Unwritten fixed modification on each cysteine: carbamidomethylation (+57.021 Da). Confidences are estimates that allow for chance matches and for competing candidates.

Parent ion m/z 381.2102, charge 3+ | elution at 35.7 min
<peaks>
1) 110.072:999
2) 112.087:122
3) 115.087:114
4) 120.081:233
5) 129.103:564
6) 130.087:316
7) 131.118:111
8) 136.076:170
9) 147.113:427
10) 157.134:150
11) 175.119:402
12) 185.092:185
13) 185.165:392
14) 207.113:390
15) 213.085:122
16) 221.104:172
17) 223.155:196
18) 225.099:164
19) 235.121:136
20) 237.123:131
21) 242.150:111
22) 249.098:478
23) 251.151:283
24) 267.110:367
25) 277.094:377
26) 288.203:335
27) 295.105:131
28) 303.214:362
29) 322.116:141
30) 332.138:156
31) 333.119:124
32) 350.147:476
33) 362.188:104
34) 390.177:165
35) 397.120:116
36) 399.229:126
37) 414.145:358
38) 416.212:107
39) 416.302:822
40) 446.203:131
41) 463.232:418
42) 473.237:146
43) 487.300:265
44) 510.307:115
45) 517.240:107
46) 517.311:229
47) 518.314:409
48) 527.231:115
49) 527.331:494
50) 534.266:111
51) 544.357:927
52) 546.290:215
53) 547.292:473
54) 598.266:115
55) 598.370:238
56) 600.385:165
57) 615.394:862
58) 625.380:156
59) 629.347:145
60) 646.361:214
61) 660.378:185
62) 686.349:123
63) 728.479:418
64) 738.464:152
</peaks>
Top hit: M(ox)EHLAQLRK (very strong, 99%)
Modifications: oxidation on M1 | Matched intensity: 47%
Fragment ions:
H immonium 110.072
R-NH3 immonium 112.087
y1-H2O+ 129.103
y1-NH3+ 130.087
y1+ 147.113
b2-CH4SO+ 213.085
y2+ 303.214
b3-CH4SO+ 350.147
b3+ 414.145
y3+ 416.302
b4-CH4SO+ 463.232
b4+ 527.231
y4-NH3+ 527.331
b5-CH4SO+ 534.266
y4+ 544.357
b5+ 598.266
y5-NH3+ 598.370
y5+ 615.394
y6+ 728.479

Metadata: The sample is from Homo sapiens. Sample conditions: strain: HEK293T; material: cells; method: Q Exactive, data-dependent MS/MS. Proteins were digested with trypsin. Fragmentation mode: HCD.